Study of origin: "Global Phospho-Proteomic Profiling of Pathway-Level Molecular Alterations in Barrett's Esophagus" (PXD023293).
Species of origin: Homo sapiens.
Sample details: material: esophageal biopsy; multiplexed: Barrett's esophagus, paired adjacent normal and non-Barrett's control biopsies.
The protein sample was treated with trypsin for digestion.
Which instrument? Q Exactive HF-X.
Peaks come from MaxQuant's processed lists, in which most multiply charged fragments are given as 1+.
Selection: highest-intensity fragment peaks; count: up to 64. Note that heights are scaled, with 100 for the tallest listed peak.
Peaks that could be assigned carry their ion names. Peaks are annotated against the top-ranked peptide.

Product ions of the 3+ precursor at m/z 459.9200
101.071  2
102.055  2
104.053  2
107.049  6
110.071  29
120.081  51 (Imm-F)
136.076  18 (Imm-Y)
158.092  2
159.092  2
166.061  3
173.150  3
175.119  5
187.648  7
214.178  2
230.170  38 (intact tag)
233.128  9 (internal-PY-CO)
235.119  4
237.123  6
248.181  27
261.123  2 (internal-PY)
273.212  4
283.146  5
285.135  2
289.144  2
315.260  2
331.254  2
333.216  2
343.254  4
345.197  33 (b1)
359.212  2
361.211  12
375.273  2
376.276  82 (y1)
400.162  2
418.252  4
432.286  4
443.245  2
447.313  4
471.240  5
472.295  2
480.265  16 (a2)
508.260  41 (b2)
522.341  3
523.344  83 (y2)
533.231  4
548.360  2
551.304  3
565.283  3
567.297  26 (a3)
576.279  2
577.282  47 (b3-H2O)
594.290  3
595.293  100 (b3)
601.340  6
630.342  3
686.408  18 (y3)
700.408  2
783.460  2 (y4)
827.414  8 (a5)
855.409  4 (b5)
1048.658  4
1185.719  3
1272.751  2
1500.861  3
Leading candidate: (+229.16)-DYSPYFK(+229.16)
Reliability: 99%
PTMs: a TMT 6/10/11-plex tag on the N-terminus and a TMT 6/10/11-plex tag on K7; Chemical formula: C61[13C]8H98N10[15N]2O17; Monoisotopic mass: 1376.7382 Da; Matched intensity: 74%; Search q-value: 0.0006; Order taken from the database: none